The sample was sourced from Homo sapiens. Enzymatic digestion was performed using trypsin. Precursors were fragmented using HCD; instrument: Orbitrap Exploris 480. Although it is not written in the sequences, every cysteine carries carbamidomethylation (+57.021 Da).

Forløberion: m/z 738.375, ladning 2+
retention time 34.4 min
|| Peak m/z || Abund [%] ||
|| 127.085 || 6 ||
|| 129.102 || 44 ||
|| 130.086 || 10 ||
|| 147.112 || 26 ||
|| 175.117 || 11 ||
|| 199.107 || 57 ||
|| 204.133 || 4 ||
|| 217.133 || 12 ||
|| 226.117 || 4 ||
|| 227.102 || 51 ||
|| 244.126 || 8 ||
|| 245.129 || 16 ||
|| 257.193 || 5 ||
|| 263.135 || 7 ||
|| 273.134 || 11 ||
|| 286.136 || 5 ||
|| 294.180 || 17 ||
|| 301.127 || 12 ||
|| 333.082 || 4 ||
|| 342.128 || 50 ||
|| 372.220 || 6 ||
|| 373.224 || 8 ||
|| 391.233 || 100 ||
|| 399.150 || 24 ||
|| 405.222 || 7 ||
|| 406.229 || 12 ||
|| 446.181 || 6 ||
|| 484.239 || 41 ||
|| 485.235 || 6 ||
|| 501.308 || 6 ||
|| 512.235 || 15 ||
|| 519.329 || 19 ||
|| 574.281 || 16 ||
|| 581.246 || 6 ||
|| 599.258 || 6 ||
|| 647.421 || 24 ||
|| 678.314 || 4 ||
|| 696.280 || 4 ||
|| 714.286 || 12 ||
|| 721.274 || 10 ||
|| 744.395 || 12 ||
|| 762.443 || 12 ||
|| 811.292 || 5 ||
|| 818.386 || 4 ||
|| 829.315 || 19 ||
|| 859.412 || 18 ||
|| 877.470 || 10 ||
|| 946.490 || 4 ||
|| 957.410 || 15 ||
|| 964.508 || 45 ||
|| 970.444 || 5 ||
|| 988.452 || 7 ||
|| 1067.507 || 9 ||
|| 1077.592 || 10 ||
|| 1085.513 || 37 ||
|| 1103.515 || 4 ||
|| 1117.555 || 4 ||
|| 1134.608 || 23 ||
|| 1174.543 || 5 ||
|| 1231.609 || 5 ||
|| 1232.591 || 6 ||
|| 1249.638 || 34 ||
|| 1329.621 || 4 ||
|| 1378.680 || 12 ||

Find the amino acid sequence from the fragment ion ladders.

From precursor m/z 738.375 and charge 2+, the neutral mass comes to 1474.735 Da.

y series read C-terminus first; origin at water plus a proton (19.018):
y1 147.112: +128.094 = K
y2 294.180: +147.068 = F
y3 391.233: +97.053 = P
y4 519.329: +128.096 = K
y5 647.421: +128.092 = K
y6 762.443: +115.022 = D
y7 877.470: +115.027 = D
y8 964.508: +87.038 = S
y9 1077.592: +113.084 = L/I
y10 1134.608: +57.016 = G
y11 1249.638: +115.030 = D
y12 1378.680: +129.042 = E
Delta (MH+ - last y): 97.06 = P

b series, N-terminal end first, starting from the mass of a proton (1.007):
b2 227.102: +226.095 = maybe E + P; order not shown
b3 342.128: +115.026 = D
b4 399.150: +57.022 = G
b5 512.235: +113.085 = L/I
b6 599.258: +87.023 = S
b7 714.286: +115.028 = D
b8 829.315: +115.029 = D
b9 957.410: +128.095 = K
b10 1085.513: +128.103 = K
b12 1329.621: +244.108 = maybe F + P, or L/I + M, or M(+15.99) + P; order not shown
Delta mass, final b ion to full peptide (MH+ minus water): 128.11 = K

The peptide PEDGLSDDKKPFK is the match, with a theoretical mass of 1474.730 Da. The masses do not tell L from I, so that choice is not read from the ladders.

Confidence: 99%
Marked peaks: 391.233 (y3) | 199.107 (a2) | 227.102 (b2) | 342.128 (b3) | 964.508 (y8) | 129.102 (y1-H2O) | 484.239 (a5) | 1085.513 (b10) | 1249.638 (y11) | 147.112 (y1) | 399.150 (b4) | 647.421 (y5) | 1134.608 (y10) | 829.315 (b8) | 519.329 (y4) | 294.180 (y2) | 245.129 (int. PF) | 512.235 (b5) | 957.410 (b9) | 762.443 (y6) | 1378.680 (y12) | 217.133 (int. PF-CO) | 714.286 (b7) | 877.470 (y7) | 1077.592 (y9) | 130.086 (y1-NH3) | 1067.507 (b10-H2O) | 373.224 (y3-H2O) | 244.126 (int. DK) | 581.246 (b6-H2O) | 372.220 (int. DKK) | 599.258 (b6) | 1231.609 (y11-H2O) | 286.136 (int. DGL) | 696.280 (b7-H2O) | 946.490 (y8-H2O) | 1329.621 (b12)